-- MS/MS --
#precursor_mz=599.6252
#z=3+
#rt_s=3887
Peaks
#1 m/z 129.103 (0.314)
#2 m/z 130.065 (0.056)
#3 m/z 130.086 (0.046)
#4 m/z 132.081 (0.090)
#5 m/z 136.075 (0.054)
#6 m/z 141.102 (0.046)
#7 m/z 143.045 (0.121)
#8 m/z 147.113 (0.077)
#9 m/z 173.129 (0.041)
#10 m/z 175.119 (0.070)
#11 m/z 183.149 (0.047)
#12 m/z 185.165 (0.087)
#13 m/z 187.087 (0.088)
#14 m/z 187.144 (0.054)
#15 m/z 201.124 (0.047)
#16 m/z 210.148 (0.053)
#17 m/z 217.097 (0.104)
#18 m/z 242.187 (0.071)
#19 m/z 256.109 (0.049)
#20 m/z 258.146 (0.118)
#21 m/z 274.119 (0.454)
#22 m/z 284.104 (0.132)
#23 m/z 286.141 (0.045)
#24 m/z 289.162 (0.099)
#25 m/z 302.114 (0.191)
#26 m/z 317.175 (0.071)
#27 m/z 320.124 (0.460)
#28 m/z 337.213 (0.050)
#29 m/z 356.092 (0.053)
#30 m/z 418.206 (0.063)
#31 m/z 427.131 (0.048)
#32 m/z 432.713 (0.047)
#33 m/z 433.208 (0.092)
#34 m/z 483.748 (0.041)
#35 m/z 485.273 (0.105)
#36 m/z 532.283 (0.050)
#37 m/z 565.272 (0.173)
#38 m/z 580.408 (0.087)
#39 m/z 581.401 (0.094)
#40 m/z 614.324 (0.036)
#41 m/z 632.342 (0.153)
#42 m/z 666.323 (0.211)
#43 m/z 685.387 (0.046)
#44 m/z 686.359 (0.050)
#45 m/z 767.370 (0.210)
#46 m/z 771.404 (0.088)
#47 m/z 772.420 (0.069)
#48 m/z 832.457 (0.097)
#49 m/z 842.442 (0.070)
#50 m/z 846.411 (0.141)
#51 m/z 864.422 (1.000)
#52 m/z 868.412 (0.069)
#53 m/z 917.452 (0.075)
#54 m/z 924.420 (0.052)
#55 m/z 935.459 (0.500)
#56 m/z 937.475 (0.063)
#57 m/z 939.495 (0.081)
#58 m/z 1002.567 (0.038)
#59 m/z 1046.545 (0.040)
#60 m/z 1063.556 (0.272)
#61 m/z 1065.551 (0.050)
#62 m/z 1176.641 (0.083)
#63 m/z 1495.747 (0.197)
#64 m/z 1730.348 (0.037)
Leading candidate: DWFD(cam)IKAPTTFENR
Conf.: 70%
Annotated peaks:
ion	m/z
y(1)	175.119
IK internal	242.187
D(cam)I-28 internal	258.146
a(2)	274.119
b(2)-18	284.104
D(cam)I internal	286.141
y(2)	289.162
b(2)	302.114
FD(cam) internal	320.124
y(3)	418.206
y(7)^2+	432.713
FD(cam)I internal	433.208
D(cam)IKA internal	485.273
y(9)^2+	532.283
y(4)	565.272
y(5)	666.323
y(6)	767.370
y(7)-18	846.411
y(7)	864.422
y(8)-18	917.452
y(8)	935.459
y(9)	1063.556
y(10)	1176.641
y(12)	1495.747

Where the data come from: Organism of origin: Candida albicans. The sample: strain: T0; genotype: wild type; material: cells; medium: YPD; time: exponential phase (OD 1.0-1.5). Peptides were produced with trypsin as the protease. Analysis was carried out on Q Exactive.